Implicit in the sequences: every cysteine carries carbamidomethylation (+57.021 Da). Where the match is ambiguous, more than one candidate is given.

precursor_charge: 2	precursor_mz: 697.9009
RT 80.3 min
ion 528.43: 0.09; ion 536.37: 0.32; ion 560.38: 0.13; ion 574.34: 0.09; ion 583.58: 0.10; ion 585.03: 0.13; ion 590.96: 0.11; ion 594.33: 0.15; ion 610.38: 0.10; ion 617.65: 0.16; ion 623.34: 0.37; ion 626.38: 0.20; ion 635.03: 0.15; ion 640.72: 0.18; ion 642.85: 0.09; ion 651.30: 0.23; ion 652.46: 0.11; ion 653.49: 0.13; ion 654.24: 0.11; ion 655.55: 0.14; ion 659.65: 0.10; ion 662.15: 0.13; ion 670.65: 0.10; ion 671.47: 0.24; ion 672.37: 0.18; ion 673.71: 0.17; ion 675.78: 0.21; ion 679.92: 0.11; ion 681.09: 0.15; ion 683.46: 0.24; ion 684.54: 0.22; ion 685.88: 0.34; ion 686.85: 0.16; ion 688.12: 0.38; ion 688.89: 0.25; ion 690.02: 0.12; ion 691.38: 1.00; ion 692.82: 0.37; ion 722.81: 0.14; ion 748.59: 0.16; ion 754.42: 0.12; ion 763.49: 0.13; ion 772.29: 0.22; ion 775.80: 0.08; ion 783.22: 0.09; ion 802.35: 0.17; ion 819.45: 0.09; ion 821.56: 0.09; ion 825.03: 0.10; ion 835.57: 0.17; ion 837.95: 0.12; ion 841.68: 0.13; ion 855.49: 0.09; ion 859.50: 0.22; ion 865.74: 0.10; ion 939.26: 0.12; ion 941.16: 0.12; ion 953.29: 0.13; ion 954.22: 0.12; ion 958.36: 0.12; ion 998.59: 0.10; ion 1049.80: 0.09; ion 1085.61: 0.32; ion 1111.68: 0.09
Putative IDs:
1. TIMDVLVSLIYK, 50%
2. TLMDVLVSLIYK, 50%
Observed mass: 1393.787 Da
What each peak is (top candidate): y4 536.37; y5 +S 623.34; y7 +LV 835.57; y10(2+) +MDV 590.96; b5 560.38; b8 +LVS 859.50; b10 +LI 1085.61; b7-18 754.42

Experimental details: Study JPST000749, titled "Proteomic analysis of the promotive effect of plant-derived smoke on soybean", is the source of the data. Sample details: organism: Glycine max (soybean). Peptides were generated by digestion with trypsin. What were the spectra measured on? LTQ Orbitrap. Fragments were measured at unit resolution, so match them within 0.5 m/z.